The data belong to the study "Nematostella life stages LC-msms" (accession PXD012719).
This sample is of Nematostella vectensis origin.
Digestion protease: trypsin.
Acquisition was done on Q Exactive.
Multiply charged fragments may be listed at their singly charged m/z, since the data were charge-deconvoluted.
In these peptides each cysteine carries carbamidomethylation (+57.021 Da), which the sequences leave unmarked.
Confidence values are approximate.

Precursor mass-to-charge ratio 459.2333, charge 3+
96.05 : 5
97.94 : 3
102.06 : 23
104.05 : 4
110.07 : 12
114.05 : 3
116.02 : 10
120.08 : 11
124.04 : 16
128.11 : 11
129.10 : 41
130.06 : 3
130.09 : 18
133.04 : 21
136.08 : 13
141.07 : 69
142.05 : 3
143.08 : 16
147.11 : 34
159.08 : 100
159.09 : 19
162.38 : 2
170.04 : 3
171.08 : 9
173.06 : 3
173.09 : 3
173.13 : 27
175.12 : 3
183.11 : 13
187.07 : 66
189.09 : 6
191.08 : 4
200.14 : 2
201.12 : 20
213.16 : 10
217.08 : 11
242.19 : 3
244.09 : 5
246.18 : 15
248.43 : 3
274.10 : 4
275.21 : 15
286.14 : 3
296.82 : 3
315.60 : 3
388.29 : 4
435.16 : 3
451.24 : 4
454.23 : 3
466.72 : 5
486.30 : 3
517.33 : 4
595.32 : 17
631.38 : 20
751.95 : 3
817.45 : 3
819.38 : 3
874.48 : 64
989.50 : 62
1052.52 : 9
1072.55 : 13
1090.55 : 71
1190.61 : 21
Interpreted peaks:
m/z 147.11: y1
m/z 275.21: y2
m/z 388.29: y3
m/z 517.33: y4
m/z 631.38: y5
m/z 817.45: y6
m/z 874.48: y7
m/z 989.50: y8
m/z 1090.55: y9
m/z 595.32: y10++
m/z 187.07: b2
m/z 286.14: b3
m/z 129.10: y1-H2O
m/z 130.09: y1-NH3
m/z 1072.55: y9-H2O
m/z 159.08: a2
m/z 173.06: internal-DG
m/z 173.13: internal-VT-CO
m/z 183.11: internal-VT-H2O
m/z 189.09: internal-TD-CO
m/z 201.12: internal-VT
m/z 217.08: internal-TD
m/z 242.19: internal-IK
m/z 244.09: internal-NE
m/z 274.10: internal-TDG
m/z 102.06: immonium E
m/z 159.09: immonium W
Peptide: GEVTDGWNEIKK
Match confidence: secure, 99%
Elemental formula: C60H94N16O21; Error: +0.1 ppm; Cleavages seen: 10 of 11; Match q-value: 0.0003; Taxon: Nematostella vectensis; Precursor neutral mass: 1374.678 Da